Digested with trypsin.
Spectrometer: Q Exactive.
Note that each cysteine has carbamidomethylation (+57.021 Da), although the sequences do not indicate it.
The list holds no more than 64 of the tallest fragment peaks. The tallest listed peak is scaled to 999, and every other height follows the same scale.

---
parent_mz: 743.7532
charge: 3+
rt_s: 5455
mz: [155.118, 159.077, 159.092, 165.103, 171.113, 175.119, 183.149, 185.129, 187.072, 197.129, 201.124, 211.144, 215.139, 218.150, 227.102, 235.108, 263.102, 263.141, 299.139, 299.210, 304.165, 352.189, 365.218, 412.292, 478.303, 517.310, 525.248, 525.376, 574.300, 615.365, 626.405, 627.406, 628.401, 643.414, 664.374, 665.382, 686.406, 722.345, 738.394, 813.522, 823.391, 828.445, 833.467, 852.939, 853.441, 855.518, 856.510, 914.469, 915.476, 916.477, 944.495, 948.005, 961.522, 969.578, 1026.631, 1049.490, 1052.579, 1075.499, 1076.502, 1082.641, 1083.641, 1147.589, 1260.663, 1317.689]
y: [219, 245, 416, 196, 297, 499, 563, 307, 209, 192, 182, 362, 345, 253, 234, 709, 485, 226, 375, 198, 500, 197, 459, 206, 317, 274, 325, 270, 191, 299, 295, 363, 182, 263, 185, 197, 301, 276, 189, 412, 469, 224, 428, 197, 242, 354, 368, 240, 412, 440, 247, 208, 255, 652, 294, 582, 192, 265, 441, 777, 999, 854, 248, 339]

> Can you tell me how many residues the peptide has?
22 residues.

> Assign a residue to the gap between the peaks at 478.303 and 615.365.
Observed 137.062, residue mass 137.059, matched to histidine (H).

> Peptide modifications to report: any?
Nope.

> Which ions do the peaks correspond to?
| m/z | ion |
|---|---|
| 218.150 | y2 |
| 365.218 | y3 |
| 478.303 | y4 |
| 615.365 | y5 |
| 686.406 | y6 |
| 833.467 | y7 |
| 961.522 | y8 |
| 1147.589 | y10 |
| 574.300 | y10^2 |
| 1260.663 | y11 |
| 1317.689 | y12 |
| 738.394 | y14^2 |
| 852.939 | y17^2 |
| 299.210 | b3 |
| 412.292 | b4 |
| 525.376 | b5 |
| 969.578 | b11 |
| 1082.641 | b12 |
| 201.124 | y2-NH3 |
| 944.495 | y8-NH3 |
| 211.144 | b2-NH3 |
| 853.441 | y17^2 iso1 |
| 1083.641 | b12 iso1 |

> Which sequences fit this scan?
KVALITGASAGLGEQFAHLFAK, 99%

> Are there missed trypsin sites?
Uncut after K1; total 1.

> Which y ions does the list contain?
y2, y3, y4, y5, y6, y7, y8, y10, y11, y12, y14 and y17.

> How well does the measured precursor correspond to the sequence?
The error is +2.7 ppm, given a calculated m/z of 743.7512.

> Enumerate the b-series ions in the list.
b3, b4, b5, b11 and b12.